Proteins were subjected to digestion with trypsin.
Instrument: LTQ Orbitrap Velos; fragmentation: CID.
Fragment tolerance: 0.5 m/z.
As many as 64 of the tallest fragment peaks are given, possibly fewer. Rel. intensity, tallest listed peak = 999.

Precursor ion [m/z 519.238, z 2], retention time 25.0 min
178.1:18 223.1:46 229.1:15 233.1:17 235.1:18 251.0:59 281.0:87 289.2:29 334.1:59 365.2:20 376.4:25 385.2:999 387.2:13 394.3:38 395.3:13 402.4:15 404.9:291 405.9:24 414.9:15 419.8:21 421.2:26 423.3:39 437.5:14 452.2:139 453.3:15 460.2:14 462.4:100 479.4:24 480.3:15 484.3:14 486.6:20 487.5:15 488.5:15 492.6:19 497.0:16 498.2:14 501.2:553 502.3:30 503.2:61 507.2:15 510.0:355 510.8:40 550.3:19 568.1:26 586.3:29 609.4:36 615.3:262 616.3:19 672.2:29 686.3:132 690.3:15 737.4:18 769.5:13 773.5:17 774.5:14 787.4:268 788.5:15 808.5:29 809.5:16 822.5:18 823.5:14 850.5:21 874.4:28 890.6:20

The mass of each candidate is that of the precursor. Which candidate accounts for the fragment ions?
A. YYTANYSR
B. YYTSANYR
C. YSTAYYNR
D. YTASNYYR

Final answer: C, YSTAYYNR. How many b and y ions does each candidate match? 2 for A, 4 for B, 11 for C and 7 for D.

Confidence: confident
Annotated peaks:
mz,ion
223.1,a2
251.0,b2
289.2,y2
334.1,b3-H2O
385.2,y6-H2O²⁺
394.3,y6²⁺
423.3,b4
452.2,y3
453.3,y3 13C
510.0,prec-H2O²⁺
586.3,b5
615.3,y4
616.3,y4 13C
686.3,y5
787.4,y6
788.5,y6 13C
874.4,y7